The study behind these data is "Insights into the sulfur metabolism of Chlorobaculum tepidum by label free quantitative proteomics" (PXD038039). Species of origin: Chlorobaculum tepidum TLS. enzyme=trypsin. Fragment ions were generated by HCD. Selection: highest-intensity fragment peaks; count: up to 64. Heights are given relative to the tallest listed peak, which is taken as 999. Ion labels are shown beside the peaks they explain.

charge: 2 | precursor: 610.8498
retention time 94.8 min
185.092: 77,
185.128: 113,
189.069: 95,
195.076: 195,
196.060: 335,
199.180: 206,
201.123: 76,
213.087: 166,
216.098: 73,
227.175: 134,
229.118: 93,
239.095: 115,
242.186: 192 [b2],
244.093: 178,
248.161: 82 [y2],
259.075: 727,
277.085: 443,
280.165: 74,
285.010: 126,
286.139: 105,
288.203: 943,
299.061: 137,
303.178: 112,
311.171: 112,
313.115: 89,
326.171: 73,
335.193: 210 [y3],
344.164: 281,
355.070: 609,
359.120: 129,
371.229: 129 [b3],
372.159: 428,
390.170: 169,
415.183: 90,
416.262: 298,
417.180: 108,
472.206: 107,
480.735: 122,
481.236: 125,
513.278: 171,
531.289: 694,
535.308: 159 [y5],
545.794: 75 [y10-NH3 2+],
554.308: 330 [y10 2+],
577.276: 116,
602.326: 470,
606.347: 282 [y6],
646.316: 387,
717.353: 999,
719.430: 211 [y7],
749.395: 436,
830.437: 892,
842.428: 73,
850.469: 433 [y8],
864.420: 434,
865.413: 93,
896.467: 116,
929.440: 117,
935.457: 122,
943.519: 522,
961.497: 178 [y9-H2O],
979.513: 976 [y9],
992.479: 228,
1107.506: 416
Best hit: LKEMLASLSTK
Assignment confidence: 99%
Modified residues: none
Chemical formula: C53H97N13O17S
Calculated mass: 1219.6846 Da
Protein's organism: Chlorobaculum tepidum
Neutral mass: 1219.685 Da
Likely co-fragmented peptide: EM[Oxidation]ILADDIAGR, 2+, precursor 610.30. Ions: b2 277.085, y3 303.178, b3 390.170, y4 416.262, y5 531.289, y6 646.316, y7 717.353, y8 830.437, y9 943.519